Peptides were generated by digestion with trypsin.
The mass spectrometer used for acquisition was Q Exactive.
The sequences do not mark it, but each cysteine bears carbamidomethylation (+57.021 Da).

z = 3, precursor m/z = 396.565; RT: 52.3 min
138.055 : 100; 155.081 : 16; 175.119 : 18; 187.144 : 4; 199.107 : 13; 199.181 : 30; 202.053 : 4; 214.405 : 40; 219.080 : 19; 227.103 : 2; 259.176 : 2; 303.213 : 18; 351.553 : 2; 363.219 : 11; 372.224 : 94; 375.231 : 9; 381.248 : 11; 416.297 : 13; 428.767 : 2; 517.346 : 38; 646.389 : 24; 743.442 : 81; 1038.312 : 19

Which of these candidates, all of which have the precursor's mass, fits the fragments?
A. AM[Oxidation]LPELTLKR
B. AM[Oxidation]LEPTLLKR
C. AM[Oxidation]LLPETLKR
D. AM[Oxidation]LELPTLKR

Answer: C

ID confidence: confident, 99%
Identified fragments:
* 175.119 = y1+
* 303.213 = y2+
* 416.297 = y3+
* 517.346 = y4+
* 259.176 = y4++
* 646.389 = y5+
* 743.442 = y6+
* 372.224 = y6++
* 428.767 = y7++
* 219.080 = b2+
* 363.219 = y6-H2O++
* 155.081 = b2-CH4SO+
* 381.248 = b4-CH4SO+
* 375.231 = precursor-CH4SO+++
* 199.107 = int. PE-CO
* 227.103 = int. PE